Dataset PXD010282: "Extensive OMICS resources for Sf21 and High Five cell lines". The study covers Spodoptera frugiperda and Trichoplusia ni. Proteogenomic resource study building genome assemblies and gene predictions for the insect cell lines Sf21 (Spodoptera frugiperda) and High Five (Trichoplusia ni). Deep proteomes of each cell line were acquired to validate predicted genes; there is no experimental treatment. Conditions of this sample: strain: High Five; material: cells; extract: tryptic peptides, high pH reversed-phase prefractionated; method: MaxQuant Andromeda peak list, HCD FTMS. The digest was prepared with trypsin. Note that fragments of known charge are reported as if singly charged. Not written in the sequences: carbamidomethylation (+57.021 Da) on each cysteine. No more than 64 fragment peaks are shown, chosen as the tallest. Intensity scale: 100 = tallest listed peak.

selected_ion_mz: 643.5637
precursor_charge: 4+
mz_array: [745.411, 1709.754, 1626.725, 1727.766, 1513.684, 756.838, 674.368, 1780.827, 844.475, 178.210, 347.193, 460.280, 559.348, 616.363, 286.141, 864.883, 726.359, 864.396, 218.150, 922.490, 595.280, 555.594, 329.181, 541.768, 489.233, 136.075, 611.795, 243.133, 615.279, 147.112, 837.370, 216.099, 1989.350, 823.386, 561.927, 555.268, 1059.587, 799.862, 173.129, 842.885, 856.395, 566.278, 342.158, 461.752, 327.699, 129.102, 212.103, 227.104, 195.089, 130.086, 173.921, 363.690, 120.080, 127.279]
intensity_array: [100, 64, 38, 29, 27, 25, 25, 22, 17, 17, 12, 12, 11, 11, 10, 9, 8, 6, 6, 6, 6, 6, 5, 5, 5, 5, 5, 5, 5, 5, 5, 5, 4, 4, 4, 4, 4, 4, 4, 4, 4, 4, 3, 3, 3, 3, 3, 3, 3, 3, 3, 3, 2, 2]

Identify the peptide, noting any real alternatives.
HGFIRDPVCM(+15.99)GPENTVADVLEAK
Match probability: 0.99

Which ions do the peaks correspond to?
120.080 is Imm-F, 129.102 is y1-H2O, 130.086 is y1-NH3, 147.112 is y1, 195.089 is b2, 216.099 is int(NT), 218.150 is y2, 227.104 is int(PE), 243.133 is int(LE), 286.141 is int(VAD), 329.181 is y3-H2O, 342.158 is b3, 347.193 is y3, 363.690 is b6 2+, 460.280 is y4, 461.752 is b8 2+, 541.768 is b9 2+, 559.348 is y5, 615.279 is b10 2+, 674.368 is y6, 726.359 is b6, 745.411 is y7, 756.838 is b13 2+, 844.475 is y8, 864.396 is b15 2+, 922.490 is b8, 1059.587 is y10, 1626.725 is b14, 1709.754 is b15-H2O, 1727.766 is b15

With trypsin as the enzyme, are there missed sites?
Count: 1. Location: after R5.

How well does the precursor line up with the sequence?
Against the calculated m/z of 643.5637, the error is 0.0 ppm.

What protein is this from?
Inosine-5'-monophosphate dehydrogenase (LOC113508532, A0A7E5X472, Trichoplusia ni), residues 107 to 129.